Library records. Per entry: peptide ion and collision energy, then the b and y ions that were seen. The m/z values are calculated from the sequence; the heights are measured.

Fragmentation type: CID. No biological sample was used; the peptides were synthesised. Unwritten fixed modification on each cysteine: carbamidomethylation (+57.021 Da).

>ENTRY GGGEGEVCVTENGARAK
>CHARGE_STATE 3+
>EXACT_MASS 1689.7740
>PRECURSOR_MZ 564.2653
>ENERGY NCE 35
# m/z;Rel. Int.;Annotation
695.841;1.000;y13²⁺
602.809;0.240;y11²⁺
788.873;0.210;y15²⁺
553.275;0.090;y10²⁺
667.330;0.070;y12²⁺
760.362;0.070;y14²⁺
301.114;0.050;b4
423.725;0.020;y8²⁺
487.178;0.020;b6
$$$$

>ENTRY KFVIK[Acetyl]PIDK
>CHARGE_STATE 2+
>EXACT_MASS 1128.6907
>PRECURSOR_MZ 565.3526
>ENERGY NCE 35
# m/z;Rel. Int.;Annotation
1001.603;1.000;y8
854.535;0.770;y7
755.481;0.520;b6
472.277;0.350;y4
642.382;0.300;y5
658.429;0.200;b5
983.592;0.150;b8
488.323;0.120;b4
868.565;0.100;b7
276.171;0.090;b2
375.224;0.090;y3
262.140;0.060;y2
378.244;0.030;b6²⁺
501.305;0.030;y8²⁺
427.771;0.010;y7²⁺
$$$$

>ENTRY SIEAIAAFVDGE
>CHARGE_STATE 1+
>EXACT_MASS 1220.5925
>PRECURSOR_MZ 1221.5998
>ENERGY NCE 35
# m/z;Rel. Int.;Annotation
902.498;1.000;b9
803.430;0.750;b8
1017.525;0.690;b10
1074.547;0.520;b11
656.361;0.330;b7
708.320;0.300;y7
637.283;0.200;y6
585.324;0.140;b6
821.404;0.110;y8
566.246;0.080;y5
892.441;0.080;y9
1021.484;0.060;y10
401.203;0.040;b4
514.287;0.040;b5
419.177;0.020;y4
$$$$

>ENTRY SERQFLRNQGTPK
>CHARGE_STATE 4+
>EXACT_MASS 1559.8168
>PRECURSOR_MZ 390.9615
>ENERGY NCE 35
# m/z;Rel. Int.;Annotation
448.921;1.000;y11³⁺
457.264;0.450;y8²⁺
530.799;0.240;y9²⁺
373.183;0.230;b3
491.936;0.220;y12³⁺
244.166;0.150;y2
400.722;0.150;y7²⁺
516.273;0.150;b8²⁺
439.893;0.140;b11³⁺
324.659;0.130;b5²⁺
251.124;0.110;b4²⁺
472.244;0.100;b12³⁺
608.813;0.100;b10²⁺
217.082;0.090;b2
402.235;0.070;y4
354.201;0.060;y9³⁺
580.302;0.060;b9²⁺
345.213;0.050;y3
381.201;0.050;b6²⁺
406.211;0.050;b10³⁺
501.242;0.050;b4
306.503;0.040;b7³⁺
344.518;0.040;b8³⁺
147.113;0.020;y1
305.179;0.020;y8³⁺
459.251;0.020;b7²⁺
648.310;0.020;b5
659.337;0.020;b11²⁺
187.095;0.010;b3²⁺
201.621;0.010;y4²⁺
265.650;0.010;y5²⁺
594.828;0.010;y10²⁺
$$$$

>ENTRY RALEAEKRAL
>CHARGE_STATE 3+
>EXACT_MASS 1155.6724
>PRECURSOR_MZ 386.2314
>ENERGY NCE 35
# m/z;Rel. Int.;Annotation
344.211;1.000;y6²⁺
359.240;0.826;y3
470.272;0.667;b4
487.335;0.333;y4
341.230;0.188;b3
541.309;0.188;b5
244.171;0.130;y4²⁺
235.640;0.116;b4²⁺
616.378;0.101;y5
670.352;0.101;b6
308.692;0.072;y5²⁺
513.296;0.072;b9²⁺
687.415;0.058;y6
228.146;0.043;b2
477.778;0.043;b8²⁺
500.793;0.043;y9²⁺
399.727;0.029;b7²⁺
465.274;0.029;y8²⁺
335.680;0.014;b6²⁺
408.732;0.014;y7²⁺
$$$$

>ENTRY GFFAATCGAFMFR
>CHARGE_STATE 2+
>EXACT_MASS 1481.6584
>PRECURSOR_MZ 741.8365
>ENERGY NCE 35
# m/z;Rel. Int.;Annotation
600.296;1.000;y4
989.433;0.970;y8
453.228;0.810;y3
888.385;0.740;y7
728.355;0.690;y6
1060.470;0.600;y9
639.792;0.540;y11²⁺
883.377;0.530;b9
1030.445;0.460;b10
322.187;0.440;y2
494.240;0.420;b5
1161.486;0.400;b11
595.287;0.310;b6
1131.507;0.250;y10
1308.554;0.250;b12
352.166;0.220;b3
671.333;0.210;y5
423.203;0.200;b4
495.220;0.120;y8²⁺
755.318;0.110;b7
812.340;0.090;b8
566.257;0.080;y10²⁺
530.739;0.030;y9²⁺
713.326;0.030;y12²⁺
1278.576;0.030;y11
444.696;0.020;y7²⁺
$$$$

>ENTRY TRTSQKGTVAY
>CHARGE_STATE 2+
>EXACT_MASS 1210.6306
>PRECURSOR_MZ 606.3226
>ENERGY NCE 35
# m/z;Rel. Int.;Annotation
574.294;1.000;b5
702.389;0.920;b6
515.786;0.680;b10²⁺
480.267;0.630;b9²⁺
258.156;0.300;b2
860.458;0.220;b8
759.411;0.190;b7
959.527;0.160;b9
638.351;0.150;y6
446.236;0.120;b4
954.489;0.120;y9
253.118;0.110;y2
430.733;0.100;b8²⁺
352.187;0.090;y3
380.209;0.080;b7²⁺
359.204;0.070;b3
453.234;0.050;y4
555.799;0.050;y10²⁺
182.081;0.040;y1
427.224;0.030;y8²⁺
510.256;0.030;y5
853.441;0.020;y8
1030.564;0.020;b10
383.708;0.010;y7²⁺
$$$$